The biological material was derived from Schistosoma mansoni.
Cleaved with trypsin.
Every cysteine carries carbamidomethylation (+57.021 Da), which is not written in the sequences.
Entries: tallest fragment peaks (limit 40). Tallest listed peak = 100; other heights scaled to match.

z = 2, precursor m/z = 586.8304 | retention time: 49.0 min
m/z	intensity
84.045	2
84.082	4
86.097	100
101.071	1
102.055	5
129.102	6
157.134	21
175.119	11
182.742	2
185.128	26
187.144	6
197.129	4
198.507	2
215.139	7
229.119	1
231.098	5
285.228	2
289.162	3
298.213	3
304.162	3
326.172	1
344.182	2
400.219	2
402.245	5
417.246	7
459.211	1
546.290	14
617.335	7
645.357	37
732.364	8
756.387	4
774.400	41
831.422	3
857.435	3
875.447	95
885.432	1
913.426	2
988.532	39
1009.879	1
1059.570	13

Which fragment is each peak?
y1 +R at 175.119, y2 +E at 304.162, y3 +L at 417.246, y4 +E at 546.290, y5 +V at 645.357, y6 +E at 774.400, y7 +T at 875.447, y8 +I at 988.532, y9 +A at 1059.570, b2 +LA at 185.128, b3 +I at 298.213, y3-17 at 400.219, y6-18 at 756.387, y7-18 at 857.435, a2 at 157.134, int IT-28 at 187.144, int IT-18 at 197.129, int IT at 215.139, int EV at 229.119, int TE at 231.098, int ITE-18 at 326.172, int ITE at 344.182, int TEVE at 459.211, imm(E-18) at 84.045, imm(L/I) at 86.097, imm(E) at 102.055

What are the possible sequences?
LAITEVELER
Conf.: secure, 99%